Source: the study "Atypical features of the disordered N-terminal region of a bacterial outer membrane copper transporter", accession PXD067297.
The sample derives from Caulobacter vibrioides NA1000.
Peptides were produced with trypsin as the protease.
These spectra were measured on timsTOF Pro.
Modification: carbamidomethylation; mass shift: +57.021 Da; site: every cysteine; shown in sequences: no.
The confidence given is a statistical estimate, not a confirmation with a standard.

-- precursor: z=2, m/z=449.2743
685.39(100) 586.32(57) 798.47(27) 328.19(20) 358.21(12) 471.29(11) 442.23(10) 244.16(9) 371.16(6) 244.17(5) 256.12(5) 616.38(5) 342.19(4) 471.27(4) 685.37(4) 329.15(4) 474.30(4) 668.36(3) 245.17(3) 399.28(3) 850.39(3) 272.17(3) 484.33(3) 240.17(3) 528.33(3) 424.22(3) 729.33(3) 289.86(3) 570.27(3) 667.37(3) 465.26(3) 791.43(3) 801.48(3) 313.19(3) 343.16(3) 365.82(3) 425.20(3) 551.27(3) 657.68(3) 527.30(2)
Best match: VLVDINPK, probability 0.99
Formula: C41H72N10O12
Precursor mass error: +1.0 ppm
Intensity explained: 70%
Protein: Aspartate racemase (CCNA_02113, A0A0H3C877)
Location: 38-45
Organism: Caulobacter vibrioides
Measured neutral mass: 896.534 Da
Residues the ladder does not order: P7-K8
Annotation: 244.17 is y2, 328.19 is int. LVD, 343.16 is int. DIN, 358.21 is y3, 442.23 is int. VDIN, 471.29 is y4, 586.32 is y5, 668.36 is y6-NH3, 685.39 is y6, 798.47 is y7